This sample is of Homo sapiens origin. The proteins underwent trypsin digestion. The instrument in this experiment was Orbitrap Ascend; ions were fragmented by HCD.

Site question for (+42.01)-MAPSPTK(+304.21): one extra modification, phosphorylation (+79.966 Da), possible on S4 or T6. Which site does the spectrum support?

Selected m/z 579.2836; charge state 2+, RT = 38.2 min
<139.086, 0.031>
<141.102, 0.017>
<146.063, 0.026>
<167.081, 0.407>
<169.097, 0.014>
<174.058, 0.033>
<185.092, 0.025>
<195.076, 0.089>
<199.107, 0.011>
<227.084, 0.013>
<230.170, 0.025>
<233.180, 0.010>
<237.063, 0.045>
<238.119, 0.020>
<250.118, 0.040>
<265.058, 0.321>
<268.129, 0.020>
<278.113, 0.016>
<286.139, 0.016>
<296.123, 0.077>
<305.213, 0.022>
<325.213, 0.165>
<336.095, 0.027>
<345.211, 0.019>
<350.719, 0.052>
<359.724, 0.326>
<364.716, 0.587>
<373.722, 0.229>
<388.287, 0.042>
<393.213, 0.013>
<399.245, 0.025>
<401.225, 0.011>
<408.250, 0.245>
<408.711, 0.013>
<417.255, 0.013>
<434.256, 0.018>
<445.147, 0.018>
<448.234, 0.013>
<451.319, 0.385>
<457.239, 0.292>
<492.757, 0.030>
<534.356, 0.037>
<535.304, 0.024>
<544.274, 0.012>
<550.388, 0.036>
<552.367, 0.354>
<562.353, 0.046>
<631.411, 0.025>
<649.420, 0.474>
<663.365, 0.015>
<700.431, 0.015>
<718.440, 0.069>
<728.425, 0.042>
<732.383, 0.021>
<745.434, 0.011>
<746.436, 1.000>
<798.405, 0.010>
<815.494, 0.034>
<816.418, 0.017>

The modification sits at S4, so the peptide is (+42.01)-MAPS(+79.97)PTK(+304.21). When tested against y(2)+ at 552.367 and y(3)+ at 649.420, the placement at S4 holds and the placement at T6 does not.

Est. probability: 0.99
Ions assigned:
146.063 a(1)+
174.058 b(1)+
227.084 b(2)-H2O+
305.213 cleaved tag
336.095 internal APS(+79.97)
359.724 y(4)-H3PO4++
408.250 y(5)-H3PO4++
408.711 y(4)++
448.234 y(5)-H2O++
451.319 y(1)+
457.239 y(5)++
492.757 y(6)++
534.356 y(2)-H2O+
552.367 y(2)+
631.411 y(3)-H2O+
649.420 y(3)+
718.440 y(4)-H3PO4+
798.405 y(4)-H2O+
815.494 y(5)-H3PO4+
816.418 y(4)+